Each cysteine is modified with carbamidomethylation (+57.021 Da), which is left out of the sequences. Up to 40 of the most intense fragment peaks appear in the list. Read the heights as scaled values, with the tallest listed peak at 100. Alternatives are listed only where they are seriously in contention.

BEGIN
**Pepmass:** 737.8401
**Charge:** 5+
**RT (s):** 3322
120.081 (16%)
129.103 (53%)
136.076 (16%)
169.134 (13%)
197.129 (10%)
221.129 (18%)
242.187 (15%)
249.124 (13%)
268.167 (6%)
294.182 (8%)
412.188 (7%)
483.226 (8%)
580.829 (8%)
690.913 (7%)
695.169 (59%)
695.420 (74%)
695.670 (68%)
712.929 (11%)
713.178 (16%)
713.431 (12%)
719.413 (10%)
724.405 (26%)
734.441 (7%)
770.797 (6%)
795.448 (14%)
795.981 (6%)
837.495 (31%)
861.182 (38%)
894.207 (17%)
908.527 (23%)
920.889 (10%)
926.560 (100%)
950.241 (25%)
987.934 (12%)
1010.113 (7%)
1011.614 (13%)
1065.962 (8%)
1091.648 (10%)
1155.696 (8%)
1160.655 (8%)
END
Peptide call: IKTFYALAPVATVKYTKSLINKLRFVPQSLFK (fairly confident, 90%)
Formula: C178H286N42O42 | Calculated mass: 3684.1535 Da | Error: +2.9 ppm | Intensity explained: 64% | Cleavages seen: 13 of 31 | Protein's organism: Homo sapiens | Order not shown by the fragments: I1-K2, T3-F4, A11-V13, T16-V26, P27-L30, F31-K32
Explained peaks: 294.182: y2 | 719.413: y6 | 1010.113: y17(2+) | 1091.648: y18(2+) | 1155.696: y19(2+) | 770.797: y19(3+) | 861.182: y22(3+) | 894.207: y23(3+) | 926.560: y24(3+) | 950.241: y25(3+) | 987.934: y26(3+) | 1011.614: y27(3+) | 1065.962: y28(3+) | 242.187: b2 | 724.405: b6 | 837.495: b7 | 908.527: b8 | 129.103: y1-18 | 734.441: parent-17(5+) | 169.134: int PV-28 | 197.129: int PV | 221.129: int TF-28 | 249.124: int TF | 268.167: int APV | 412.188: int TFY | 483.226: int TFYA | 120.081: F immonium | 136.076: Y immonium

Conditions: Derived from Homo sapiens. Enzyme: trypsin. Frag. method: HCD.